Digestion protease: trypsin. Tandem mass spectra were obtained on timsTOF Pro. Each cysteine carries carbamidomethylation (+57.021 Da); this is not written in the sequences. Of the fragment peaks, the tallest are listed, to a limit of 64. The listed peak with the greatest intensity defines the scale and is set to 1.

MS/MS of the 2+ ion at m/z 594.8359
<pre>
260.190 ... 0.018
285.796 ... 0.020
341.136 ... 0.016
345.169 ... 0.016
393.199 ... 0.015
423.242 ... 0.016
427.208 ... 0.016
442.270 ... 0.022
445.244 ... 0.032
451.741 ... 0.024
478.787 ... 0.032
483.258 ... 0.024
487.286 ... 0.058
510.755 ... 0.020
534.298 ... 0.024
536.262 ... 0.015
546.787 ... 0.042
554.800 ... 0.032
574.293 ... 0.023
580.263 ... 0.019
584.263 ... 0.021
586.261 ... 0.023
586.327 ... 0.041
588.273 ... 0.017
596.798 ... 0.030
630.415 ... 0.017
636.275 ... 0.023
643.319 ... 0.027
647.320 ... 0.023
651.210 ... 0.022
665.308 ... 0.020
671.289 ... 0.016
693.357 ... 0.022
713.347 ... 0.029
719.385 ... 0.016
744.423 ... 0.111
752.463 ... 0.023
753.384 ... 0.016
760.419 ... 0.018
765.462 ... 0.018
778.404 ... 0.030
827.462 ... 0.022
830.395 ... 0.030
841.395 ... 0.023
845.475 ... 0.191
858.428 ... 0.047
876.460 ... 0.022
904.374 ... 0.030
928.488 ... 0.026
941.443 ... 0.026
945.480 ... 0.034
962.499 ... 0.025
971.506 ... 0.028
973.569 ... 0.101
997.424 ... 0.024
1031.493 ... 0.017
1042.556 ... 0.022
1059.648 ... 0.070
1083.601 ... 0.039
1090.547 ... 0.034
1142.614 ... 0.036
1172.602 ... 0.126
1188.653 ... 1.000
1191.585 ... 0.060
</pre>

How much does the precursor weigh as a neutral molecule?
That works out to 1187.657 Da: (m/z − 1.00728) × 2.

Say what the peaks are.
{"y8 2+": 423.242, "y4-NH3": 442.270, "b4": 445.244, "y9 2+": 487.286, "precursor-NH3 2+": 586.327, "b7-NH3": 713.347, "y7": 744.423, "y8-H2O": 827.462, "b8-NH3": 841.395, "y8": 845.475, "b8": 858.428, "y9": 973.569, "b10": 1042.556, "y10-H2O": 1083.601, "precursor": 1188.653}

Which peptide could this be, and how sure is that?
SQKTDVAQALK (confidence 0.99)

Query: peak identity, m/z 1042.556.
m/z 1042.556 is identified as b10, representing the first 10 residues (SQKTDVAQAL), charge 1+.

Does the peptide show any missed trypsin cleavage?
The missed-cleavage count is 1, with no cut after K3.

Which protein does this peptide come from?
VWFA domain-containing protein (SAMN05444388_10998, A0A1M5S2Z8), residues 156 to 166; it is shared, with other genes numbering 1.

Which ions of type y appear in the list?
y7, y8 and y9.